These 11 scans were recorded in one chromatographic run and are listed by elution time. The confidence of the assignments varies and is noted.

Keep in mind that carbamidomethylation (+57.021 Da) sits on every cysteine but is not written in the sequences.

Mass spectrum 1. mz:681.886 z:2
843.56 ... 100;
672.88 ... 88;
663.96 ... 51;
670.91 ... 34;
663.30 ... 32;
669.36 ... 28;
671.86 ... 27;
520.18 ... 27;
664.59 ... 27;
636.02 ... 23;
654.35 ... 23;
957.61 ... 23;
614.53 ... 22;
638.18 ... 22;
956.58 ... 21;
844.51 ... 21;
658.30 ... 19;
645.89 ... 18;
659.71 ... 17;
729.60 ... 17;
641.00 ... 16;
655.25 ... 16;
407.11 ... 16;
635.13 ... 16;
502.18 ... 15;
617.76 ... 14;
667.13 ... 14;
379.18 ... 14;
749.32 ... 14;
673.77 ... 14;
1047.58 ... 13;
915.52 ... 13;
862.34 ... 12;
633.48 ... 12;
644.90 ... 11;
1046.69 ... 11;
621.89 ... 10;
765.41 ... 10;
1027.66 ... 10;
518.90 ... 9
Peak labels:
614.53  y6
843.56  y9 +GTA
956.58  y10 +L
1027.66  y11 +A
407.11  b4
520.18  b5 +L
749.32  b8 +GTA
862.34  b9 +L
502.18  b5-H2O
915.52  b10-H2O
379.18  a4
672.88  parent-H2O^2+
844.51  y9 M+1
Interpretation: N(deam)GYALGTALAIGLK [90%]
Monoisotopic mass: 1361.7555 Da
Bond coverage: 5 of 13
Precursor neutral mass: 1361.757 Da

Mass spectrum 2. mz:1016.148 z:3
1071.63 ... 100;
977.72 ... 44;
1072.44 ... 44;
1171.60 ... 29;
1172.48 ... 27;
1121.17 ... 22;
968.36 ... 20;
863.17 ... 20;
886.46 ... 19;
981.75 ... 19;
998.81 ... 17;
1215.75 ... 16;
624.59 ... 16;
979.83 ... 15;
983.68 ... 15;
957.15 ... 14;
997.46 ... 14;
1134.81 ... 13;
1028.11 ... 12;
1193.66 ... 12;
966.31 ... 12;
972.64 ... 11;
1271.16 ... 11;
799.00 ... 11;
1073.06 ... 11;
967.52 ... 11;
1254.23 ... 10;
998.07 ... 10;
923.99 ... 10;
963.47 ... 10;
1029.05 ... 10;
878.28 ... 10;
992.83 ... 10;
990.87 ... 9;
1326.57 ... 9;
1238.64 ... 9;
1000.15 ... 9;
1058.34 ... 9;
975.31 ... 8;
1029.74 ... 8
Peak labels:
878.28  y17^2+
1028.11  y20^2+ +TPT
1071.63  y21^2+ +S
1121.17  y22^2+ +V
1271.16  y26^2+
1215.75  b24^2+
886.46  b9-H2O
977.72  y19^2+ or y29^3+
1171.60  y23^2+ or b12-H2O
Interpretation: DFIEAGATVSTPTCGPCLGGHMGILAAGER as its M+1 isotope [90%]
Monoisotopic mass: 3044.4154 Da
Bond coverage: 6 of 29
Precursor neutral mass: 3045.422 Da (M+1 peak)

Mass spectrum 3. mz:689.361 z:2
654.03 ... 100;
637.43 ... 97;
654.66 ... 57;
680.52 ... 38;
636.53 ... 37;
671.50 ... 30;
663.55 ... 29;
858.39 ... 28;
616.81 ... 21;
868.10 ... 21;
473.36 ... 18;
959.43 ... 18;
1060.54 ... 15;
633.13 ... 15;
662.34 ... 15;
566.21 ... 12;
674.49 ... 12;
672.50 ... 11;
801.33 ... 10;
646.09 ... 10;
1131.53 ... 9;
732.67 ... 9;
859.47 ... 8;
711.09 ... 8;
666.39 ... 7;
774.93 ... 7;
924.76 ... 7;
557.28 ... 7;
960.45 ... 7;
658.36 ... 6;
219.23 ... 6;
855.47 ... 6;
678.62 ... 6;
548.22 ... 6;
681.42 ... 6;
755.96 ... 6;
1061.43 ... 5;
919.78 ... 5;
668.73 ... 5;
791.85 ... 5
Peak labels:
473.36  y4
801.33  y7 +NN(deam)V
858.39  y8 +G
959.43  y9 +T
1060.54  y10 +T
1131.53  y11 +A
566.21  y11^2+
557.28  y11-H2O^2+
219.23  a2
680.52  parent-H2O^2+
859.47  y8 M+1
960.45  y9 M+1
1061.43  y10 M+1
Interpretation: VFATTGNN(deam)VGQLR [50%] or VFATTGN(deam)NVGQLR [45%]
These differ only in where the modification sits.
Precursor neutral mass: 1376.707 Da

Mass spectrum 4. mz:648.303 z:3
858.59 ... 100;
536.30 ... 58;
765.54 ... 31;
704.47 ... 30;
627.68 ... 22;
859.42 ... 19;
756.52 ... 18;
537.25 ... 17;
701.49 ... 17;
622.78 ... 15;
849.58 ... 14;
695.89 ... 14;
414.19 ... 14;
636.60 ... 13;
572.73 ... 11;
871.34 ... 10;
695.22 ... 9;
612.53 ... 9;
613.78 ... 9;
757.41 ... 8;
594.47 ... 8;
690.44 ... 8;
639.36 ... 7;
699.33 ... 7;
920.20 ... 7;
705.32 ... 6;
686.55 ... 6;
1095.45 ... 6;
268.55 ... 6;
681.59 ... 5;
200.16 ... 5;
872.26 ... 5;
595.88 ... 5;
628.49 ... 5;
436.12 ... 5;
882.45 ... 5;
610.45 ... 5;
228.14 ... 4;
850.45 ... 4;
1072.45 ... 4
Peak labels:
536.30  y4
268.55  y4^2+
699.33  y5 +Y
871.34  y7 +N(deam)G
436.12  y7^2+
701.49  y12^2+
765.54  y13^2+ +Q
858.59  y14^2+ +W
572.73  y14^3+
610.45  y15^3+ +L
228.14  b2 +NL
414.19  b3 +W
1072.45  b9
594.47  b10^2+ +N(deam)
704.47  b12^2+ +GY
849.58  y14-H2O^2+
695.22  b12-H2O^2+
200.16  a2
622.78  b11^2+ or y10^2+
756.52  y13-H2O^2+ or y6
537.25  y4 M+1
872.26  y7 M+1
Interpretation: NLWQTGKDEN(deam)GYPTYR [85%] or another sequence or form [15%]
Monoisotopic mass: 1941.8857 Da
Bond coverage: 8 of 15
Precursor neutral mass: 1941.887 Da

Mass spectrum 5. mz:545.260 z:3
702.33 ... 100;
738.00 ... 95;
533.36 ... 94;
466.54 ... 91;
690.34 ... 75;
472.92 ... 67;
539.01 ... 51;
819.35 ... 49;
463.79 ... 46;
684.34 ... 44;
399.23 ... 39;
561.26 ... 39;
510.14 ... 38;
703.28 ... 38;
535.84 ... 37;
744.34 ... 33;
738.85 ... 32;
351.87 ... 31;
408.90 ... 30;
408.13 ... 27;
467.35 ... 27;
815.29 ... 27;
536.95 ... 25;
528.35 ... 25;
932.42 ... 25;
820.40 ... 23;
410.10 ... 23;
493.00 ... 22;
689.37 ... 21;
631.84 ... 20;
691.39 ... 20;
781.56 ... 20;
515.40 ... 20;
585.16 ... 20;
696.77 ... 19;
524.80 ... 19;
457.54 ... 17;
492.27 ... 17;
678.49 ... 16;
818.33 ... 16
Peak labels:
561.26  y5
690.34  y6 +E
819.35  y7 +E
932.42  y8 +L
466.54  y8^2+
631.84  y11^2+ +CAV
696.77  y12^2+ +E
702.33  b6
815.29  b7 +L
408.13  b7^2+
472.92  b8^2+ +E
744.34  b13^2+
585.16  b5-H2O
399.23  b7-H2O^2+
463.79  b8-H2O^2+
528.35  b9-H2O^2+
691.39  y6 M+1
703.28  b6 M+1
820.40  y7 M+1
Interpretation: EIECAVLEEN(deam)GEIK [85%] or another sequence or form [15%]
Monoisotopic mass: 1632.7553 Da
Bond coverage: 7 of 13
From protein: D-alanine--D-alanine ligase (ddl, A0A6N2Z8H5)
Position in protein: 379-392
Precursor neutral mass: 1632.758 Da

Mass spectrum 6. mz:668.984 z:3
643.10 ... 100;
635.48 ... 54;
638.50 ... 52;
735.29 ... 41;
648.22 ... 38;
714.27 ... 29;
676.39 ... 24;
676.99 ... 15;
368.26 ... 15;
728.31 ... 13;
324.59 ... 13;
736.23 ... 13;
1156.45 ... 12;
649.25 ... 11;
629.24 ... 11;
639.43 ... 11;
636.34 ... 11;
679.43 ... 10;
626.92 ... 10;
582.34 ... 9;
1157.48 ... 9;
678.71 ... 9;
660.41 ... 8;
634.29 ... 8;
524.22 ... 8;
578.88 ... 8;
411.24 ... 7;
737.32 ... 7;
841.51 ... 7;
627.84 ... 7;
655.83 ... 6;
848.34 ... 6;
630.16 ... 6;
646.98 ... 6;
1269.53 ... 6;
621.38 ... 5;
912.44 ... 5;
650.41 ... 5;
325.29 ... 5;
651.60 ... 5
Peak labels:
648.22  y5
324.59  y5^2+
735.29  y6 +S
368.26  y6^2+
848.34  y7 +I
582.34  y10^2+ +ADE
638.50  y11^2+ +L
629.24  b6
728.31  b7 +V
841.51  b8 +L
912.44  b9 +A
1156.45  b11 +DE
578.88  b11^2+
1269.53  b12 +I
635.48  b12^2+
678.71  b13^2+ +S
630.16  b6 M+1
649.25  y5 M+1
736.23  y6 M+1
1157.48  b11 M+1
Interpretation: TNDGQIVLADEISPDTCR as its M+1 isotope [90%]
Monoisotopic mass: 2002.9266 Da
Bond coverage: 7 of 17
From protein: Phosphoribosylaminoimidazole-succinocarboxamide synthase (purC, A0AAC9QVI7)
Position in protein: 183-200
Precursor neutral mass: 2003.930 Da (M+1 peak)

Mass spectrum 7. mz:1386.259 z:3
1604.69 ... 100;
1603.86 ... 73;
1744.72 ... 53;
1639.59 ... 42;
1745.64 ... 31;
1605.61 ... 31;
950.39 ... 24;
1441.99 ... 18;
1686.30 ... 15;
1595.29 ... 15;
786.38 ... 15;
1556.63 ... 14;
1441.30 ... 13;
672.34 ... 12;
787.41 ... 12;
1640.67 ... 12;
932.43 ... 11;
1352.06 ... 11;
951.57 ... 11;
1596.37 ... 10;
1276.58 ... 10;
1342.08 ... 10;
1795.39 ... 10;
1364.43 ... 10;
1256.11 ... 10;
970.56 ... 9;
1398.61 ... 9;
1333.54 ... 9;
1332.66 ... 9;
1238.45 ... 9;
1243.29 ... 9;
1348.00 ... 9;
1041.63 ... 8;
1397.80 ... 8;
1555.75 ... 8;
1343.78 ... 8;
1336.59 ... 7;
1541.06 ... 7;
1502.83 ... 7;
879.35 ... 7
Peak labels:
672.34  y6
786.38  y7 +N
970.56  y9 +AI
1041.63  y10 +A
1397.80  y13 +CPV
1333.54  y24^2+
1441.99  y26^2+ +SE
1603.86  y29^2+ +PEV
1639.59  y30^2+ +A
1744.72  y32^2+ +PL
1795.39  y33^2+ +T
879.35  b8
950.39  b9 +A
1686.30  b31^2+
1595.29  y29-H2O^2+
932.43  b9-H2O
1555.75  y15 or y28^2+
951.57  b9 M+1
Interpretation: EGMSYTPLAPEVSEDCTQ(deam)CGECVSACPVAAINPDDPTK [45%] or EGMSYTPLAPEVSEDCTQCGECVSACPVAAINPDDPTK as its M+1 isotope [35%] or EGMSYTPLAPEVSEDCTQCGECVSACPVAAIN(deam)PDDPTK [5%]
A deamidated peptide is hard to tell from a heavier isotope of the unmodified one.
From protein: EFR1 family ferrodoxin (B2M23_19740, A0AAC9W5A0)
Position in protein: 171-208
Precursor neutral mass: 4155.755 Da

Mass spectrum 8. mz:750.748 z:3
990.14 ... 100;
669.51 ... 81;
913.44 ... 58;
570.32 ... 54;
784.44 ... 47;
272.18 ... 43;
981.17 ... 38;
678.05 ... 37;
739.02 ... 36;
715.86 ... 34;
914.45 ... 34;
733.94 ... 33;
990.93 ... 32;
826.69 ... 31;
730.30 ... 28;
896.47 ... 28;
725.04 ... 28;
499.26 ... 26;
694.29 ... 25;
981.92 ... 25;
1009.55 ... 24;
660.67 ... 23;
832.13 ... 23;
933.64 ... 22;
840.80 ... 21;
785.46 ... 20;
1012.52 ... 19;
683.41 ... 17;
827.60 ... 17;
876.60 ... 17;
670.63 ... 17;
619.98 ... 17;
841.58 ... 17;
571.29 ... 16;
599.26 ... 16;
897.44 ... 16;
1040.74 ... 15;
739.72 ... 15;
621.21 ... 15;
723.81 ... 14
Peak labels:
272.18  y2 +PR
499.26  y4 +NI
570.32  y5 +A
683.41  y6 +L
784.44  y7 +T
913.44  y8 +E
1012.52  y9 +V
678.05  y12^2+ +LN(deam)N
826.69  y15^2+ +PTV
1040.74  y18^2+ +WNK
694.29  y18^3+
599.26  b5
896.47  b8 +PTV
1009.55  b9 +L
619.98  b11^2+ +N(deam)N
669.51  b12^2+ +V
733.94  b13^2+ +E
840.80  b15^2+ +TL
876.60  b16^2+ +A
933.64  b17^2+ +N
990.14  b18^2+ +I
725.04  b13-H2O^2+
832.13  b15-H2O^2+
981.17  b18-H2O^2+
571.29  y5 M+1
785.46  y7 M+1
897.44  b8 M+1
914.45  y8 M+1
Interpretation: GLWNKPTVLN(deam)NVETLANIPR [50%] or GLWNKPTVLNN(deam)VETLANIPR [45%]
These differ only in where the modification sits.
Precursor neutral mass: 2249.222 Da

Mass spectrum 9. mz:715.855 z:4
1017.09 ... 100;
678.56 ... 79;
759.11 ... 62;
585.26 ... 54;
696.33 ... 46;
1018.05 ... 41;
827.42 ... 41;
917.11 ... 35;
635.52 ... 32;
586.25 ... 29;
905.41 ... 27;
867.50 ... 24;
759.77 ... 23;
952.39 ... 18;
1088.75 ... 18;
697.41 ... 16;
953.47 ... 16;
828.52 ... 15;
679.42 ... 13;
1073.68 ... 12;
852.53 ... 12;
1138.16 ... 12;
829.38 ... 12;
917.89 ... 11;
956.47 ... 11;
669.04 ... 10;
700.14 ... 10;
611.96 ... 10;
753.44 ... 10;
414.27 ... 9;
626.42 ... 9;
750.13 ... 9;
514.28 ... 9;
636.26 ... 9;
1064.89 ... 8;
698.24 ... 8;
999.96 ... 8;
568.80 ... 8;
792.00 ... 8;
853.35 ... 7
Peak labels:
585.26  y5
827.42  y7 +IE
414.27  y7^2+
956.47  y8 +E
514.28  y9^2+ +A
700.14  b12^2+
750.13  b13^2+ +T
852.53  b15^2+ +GF
568.80  b15^3+
917.11  b16^2+ +E
611.96  b16^3+
952.39  b17^2+ +A
635.52  b17^3+
1017.09  b18^2+ +E
678.56  b18^3+
1073.68  b19^2+ +I
1138.16  b20^2+ +E
759.11  b20^3+
867.50  b23^3+ +PID
905.41  b24^3+ +L
828.52  y7 M+1
Interpretation: GKELEVHDFDEVTGFEAEIEPIDLK as its M+1 isotope [99%]
Monoisotopic mass: 2858.3862 Da
Bond coverage: 10 of 24
From protein: CRISPR-associated protein Csh1 (B2M23_03885, A0AAC9QSA1)
Position in protein: 300-324
Precursor neutral mass: 2859.391 Da (M+1 peak)

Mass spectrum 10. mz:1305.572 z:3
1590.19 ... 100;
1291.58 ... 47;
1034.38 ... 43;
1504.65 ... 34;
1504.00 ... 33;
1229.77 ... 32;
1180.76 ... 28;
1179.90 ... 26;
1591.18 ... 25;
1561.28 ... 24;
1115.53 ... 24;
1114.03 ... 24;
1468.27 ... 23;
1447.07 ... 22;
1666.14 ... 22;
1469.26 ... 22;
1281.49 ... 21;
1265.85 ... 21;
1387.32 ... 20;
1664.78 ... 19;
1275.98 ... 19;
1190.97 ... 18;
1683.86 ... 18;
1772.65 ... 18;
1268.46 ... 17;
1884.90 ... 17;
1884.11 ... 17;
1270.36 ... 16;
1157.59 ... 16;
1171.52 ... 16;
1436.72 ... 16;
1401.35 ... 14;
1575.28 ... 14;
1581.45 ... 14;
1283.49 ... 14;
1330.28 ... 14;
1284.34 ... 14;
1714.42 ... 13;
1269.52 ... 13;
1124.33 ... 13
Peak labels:
1268.46  y11
1034.38  y18^2+
1115.53  y19^2+ +Y
1179.90  y20^2+ +E
1229.77  y21^2+ +V
1468.27  y25^2+
1504.00  y26^2+ +A
1561.28  y27^2+ +D
1590.19  y28^2+ +G
1683.86  b16
1884.11  b34^2+
1124.33  b11-NH3
1269.52  y11 M+1
Interpretation: DGAQDTFGDAYDQAVEYGENLKEQLQDM(ox)TDSVTDK as its M+2 isotope [85%] or another sequence or form [15%]
Monoisotopic mass: 3911.6803 Da
Bond coverage: 10 of 34
Precursor neutral mass: 3913.694 Da (M+2 peak)

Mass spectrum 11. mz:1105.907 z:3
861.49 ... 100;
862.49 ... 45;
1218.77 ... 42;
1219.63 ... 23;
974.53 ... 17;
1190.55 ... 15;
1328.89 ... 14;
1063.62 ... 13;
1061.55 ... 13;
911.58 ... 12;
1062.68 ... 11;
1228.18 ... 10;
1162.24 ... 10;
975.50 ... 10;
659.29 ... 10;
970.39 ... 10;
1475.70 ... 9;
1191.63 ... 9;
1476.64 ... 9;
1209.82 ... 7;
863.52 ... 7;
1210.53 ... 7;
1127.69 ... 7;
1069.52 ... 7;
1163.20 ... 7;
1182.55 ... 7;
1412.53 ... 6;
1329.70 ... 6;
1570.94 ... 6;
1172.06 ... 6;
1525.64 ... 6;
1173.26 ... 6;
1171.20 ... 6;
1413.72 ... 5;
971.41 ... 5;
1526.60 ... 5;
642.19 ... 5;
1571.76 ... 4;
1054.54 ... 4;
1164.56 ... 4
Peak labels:
861.49  y7
974.53  y8 +L
1061.55  y9 +S
1190.55  y10 +E
1475.70  y13 +GDI
1328.89  y25^2+
659.29  b7
970.39  b10 +PDV
1069.52  b11 +V
1182.55  b12 +I
1525.64  b15 +TEI
1127.69  b23^2+
1171.20  b24^2+ +S
1570.94  b31^2+
642.19  b7-NH3
911.58  b19-H2O^2+
1162.24  b24-H2O^2+
1218.77  b25-H2O^2+
862.49  y7 M+1
971.41  b10 M+1
975.50  y8 M+1
1191.63  y10 M+1
1476.64  y13 M+1
1526.60  b15 M+1
Interpretation: VSESAANPDVVITEIGGTVGDIESLPYLEAIR as its M+1 isotope [90%]
Monoisotopic mass: 3313.6929 Da
Bond coverage: 11 of 31
From protein: CTP synthase (pyrG, A0AAC9QYV7)
Position in protein: 130-161
Precursor neutral mass: 3314.699 Da (M+1 peak)

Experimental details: This one is from Eubacterium limosum. Sample conditions: strain: ATCC 8486; genome: CP019962.1; material: cells; treatment: gamma-butyrobetaine as growth substrate; dose: 50 mM; medium: defined anaerobic low salt medium. The proteins had been digested by trypsin. MS used: Orbitrap Fusion. Fragments were measured at unit resolution, so match them within 0.5 m/z.